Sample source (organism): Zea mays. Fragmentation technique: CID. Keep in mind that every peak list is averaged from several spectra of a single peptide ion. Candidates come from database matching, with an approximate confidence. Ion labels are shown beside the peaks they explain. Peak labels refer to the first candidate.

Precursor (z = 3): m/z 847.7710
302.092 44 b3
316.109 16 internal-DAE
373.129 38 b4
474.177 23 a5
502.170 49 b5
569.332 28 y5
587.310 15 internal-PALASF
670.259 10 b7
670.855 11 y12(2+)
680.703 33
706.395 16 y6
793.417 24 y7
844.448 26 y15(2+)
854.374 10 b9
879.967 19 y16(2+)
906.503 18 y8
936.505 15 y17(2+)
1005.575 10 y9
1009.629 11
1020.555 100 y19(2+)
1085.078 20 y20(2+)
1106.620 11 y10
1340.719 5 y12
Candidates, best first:
1) DADAEPALASFLYATVLSHPSLPR (prob. 99%)
Matched intensity: 92% | Residues the ladder does not order: D1-D3, P6-A7, S10-L12, Y13-A14, P20-R24